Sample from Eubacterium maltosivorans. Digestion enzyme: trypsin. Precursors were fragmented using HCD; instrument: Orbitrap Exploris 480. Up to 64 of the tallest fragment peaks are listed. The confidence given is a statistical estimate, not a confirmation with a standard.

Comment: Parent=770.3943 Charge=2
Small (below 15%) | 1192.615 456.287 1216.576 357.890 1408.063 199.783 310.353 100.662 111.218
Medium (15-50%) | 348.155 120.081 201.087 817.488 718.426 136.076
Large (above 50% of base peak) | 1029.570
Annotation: 456.287 (y4), 718.426 (y6), 817.488 (y7), 1029.570 (y9), 1192.615 (y10), 201.087 (b2), 348.155 (b3), 120.081 (immonium F), 136.076 (immonium Y)
Best candidate: EAFYPDVYVIPAR
Probability: 0.99
PTMs: none | Formula: C74H106N16O20 | Precursor mass error: -1.9 ppm | Explained intensity: 82% | From protein: Uncharacterized protein (CPZ25_016400, A0A4P9CB62) | Position in protein: 183-195 | Neutral mass: 1538.774 Da